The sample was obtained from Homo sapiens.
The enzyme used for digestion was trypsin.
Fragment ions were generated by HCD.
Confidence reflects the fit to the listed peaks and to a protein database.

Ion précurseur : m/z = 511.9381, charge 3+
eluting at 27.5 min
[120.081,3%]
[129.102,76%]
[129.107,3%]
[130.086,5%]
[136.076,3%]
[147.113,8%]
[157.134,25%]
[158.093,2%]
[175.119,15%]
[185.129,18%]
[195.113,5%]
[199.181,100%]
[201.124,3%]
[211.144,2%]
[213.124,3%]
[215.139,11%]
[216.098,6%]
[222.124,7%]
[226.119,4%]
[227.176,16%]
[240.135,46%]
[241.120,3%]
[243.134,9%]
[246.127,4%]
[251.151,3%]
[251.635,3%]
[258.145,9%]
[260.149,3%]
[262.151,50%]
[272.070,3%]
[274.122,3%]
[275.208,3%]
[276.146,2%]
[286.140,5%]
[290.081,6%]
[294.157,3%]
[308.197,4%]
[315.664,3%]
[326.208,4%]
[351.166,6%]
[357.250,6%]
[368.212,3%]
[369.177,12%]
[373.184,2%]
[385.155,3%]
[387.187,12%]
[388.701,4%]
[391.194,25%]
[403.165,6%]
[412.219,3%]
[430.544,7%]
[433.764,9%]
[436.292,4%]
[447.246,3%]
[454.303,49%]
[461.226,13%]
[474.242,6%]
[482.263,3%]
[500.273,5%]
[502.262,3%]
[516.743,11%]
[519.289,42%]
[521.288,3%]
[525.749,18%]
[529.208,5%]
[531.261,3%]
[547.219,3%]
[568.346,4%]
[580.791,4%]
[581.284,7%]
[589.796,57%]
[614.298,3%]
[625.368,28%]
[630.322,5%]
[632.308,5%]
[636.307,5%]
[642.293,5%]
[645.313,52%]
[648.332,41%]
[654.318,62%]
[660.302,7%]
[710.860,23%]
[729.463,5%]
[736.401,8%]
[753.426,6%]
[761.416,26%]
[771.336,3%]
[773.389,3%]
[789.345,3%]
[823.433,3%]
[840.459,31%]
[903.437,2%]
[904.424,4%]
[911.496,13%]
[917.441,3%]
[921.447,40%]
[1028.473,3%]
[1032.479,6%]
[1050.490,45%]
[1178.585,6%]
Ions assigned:
y1-NH3 158.093
y1 175.119
a2 199.181
IE-CO internal 215.139
b2 227.176
EK-H2O internal 240.135
IE internal 243.134
C[Carbamidomethyl]L-CO internal 246.127
y4-NH3^2+ 251.635
EK internal 258.145
y4^2+ 260.149
y2 262.151
EC[Carbamidomethyl]-H2O internal 272.070
C[Carbamidomethyl]L internal 274.122
EC[Carbamidomethyl] internal 290.081
y5-H2O^2+ 315.664
EKE-H2O internal 369.177
y3-H2O 373.184
EC[Carbamidomethyl]L-H2O internal 385.155
EKE internal 387.187
y3 391.194
EC[Carbamidomethyl]L internal 403.165
y7^2+ 461.226
y11^3+ 474.242
IEKE internal 500.273
y4-NH3 502.262
y8-H2O^2+ 516.743
y4 519.289
y8^2+ 525.749
KEC[Carbamidomethyl]L internal 531.261
EKEC[Carbamidomethyl] internal 547.219
y9-H2O^2+ 580.791
y9-NH3^2+ 581.284
y9^2+ 589.796
y5-H2O 630.322
y10-H2O^2+ 645.313
y5 648.332
y10^2+ 654.318
y11^2+ 710.860
y6 761.416
b6 773.389
y7-H2O 903.437
y7-NH3 904.424
y7 921.447
y8-H2O 1032.479
y8 1050.490
y9 1178.585
Best match: LIEKEC[Carbamidomethyl]LEKESR 99%
Elemental formula: C64H112N18O23S; Calculated monoisotopic mass: 1532.7868 Da; Precursor error: +3.7 ppm; Intensity explained: 66%; Source protein: SURP and G-patch domain-containing protein 2 (SUGP2, Q8IX01); Location: 178-189; Measured neutral mass: 1532.792 Da